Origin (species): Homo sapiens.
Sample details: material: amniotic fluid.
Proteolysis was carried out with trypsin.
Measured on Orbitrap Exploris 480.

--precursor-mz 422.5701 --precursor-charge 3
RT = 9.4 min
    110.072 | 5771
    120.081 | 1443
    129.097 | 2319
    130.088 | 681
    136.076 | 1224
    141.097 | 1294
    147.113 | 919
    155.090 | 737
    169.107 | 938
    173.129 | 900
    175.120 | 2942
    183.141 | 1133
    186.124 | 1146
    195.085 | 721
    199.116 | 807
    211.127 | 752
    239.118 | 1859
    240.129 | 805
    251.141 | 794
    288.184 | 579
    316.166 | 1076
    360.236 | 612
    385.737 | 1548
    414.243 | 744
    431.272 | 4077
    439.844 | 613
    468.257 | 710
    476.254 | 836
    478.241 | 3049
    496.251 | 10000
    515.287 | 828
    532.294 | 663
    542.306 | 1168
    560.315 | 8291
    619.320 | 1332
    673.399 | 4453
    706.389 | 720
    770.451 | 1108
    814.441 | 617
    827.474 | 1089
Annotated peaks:
* 175.120 = y1
* 360.236 = y2
* 431.272 = y3
* 560.315 = y4
* 673.399 = y5
* 770.451 = y6
* 827.474 = y7
* 414.243 = y7 2+
* 239.118 = b2
* 496.251 = b5
* 706.389 = b7
* 542.306 = y4-H2O
* 478.241 = b5-H2O
* 468.257 = a5
* 110.072 = imm. H
What it could be:
- HTSLGPLEAK(+57.02)R	90%
Molecular formula: C54H92N18O17; Intensity explained: 65%; Bonds covered: 8 of 10; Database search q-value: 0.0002; Protein: Complement component C8 alpha chain (C8A, P07357); Protein positions: 470-480; Protein's organism: Homo sapiens; Residues whose order the peaks leave open: H1-T2, S3-L4